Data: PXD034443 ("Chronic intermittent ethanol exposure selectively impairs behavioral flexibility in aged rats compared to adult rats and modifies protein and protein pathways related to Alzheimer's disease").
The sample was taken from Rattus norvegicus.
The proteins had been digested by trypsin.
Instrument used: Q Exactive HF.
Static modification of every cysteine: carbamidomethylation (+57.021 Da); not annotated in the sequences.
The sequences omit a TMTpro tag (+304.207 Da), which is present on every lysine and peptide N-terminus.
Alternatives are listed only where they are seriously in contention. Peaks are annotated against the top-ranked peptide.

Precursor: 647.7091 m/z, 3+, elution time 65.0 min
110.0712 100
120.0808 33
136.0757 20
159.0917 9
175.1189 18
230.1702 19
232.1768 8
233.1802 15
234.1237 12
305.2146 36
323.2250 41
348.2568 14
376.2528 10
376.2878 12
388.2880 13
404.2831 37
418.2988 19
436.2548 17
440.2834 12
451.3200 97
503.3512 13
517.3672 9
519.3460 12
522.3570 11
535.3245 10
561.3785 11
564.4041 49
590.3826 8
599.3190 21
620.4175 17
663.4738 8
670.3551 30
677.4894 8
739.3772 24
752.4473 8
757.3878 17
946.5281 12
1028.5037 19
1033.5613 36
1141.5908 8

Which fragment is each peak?
y1 (451.32), y2 (564.40), y3 (663.47), b1 (376.25), b3 (590.38), b6 (1028.50), b7 (1141.59), a1 (348.26), Imm-H (110.07), Imm-Y (136.08), intact tag (305.21)

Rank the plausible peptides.
ALTYCDLHVIK
Est. probability: 99%
Runners-up: none found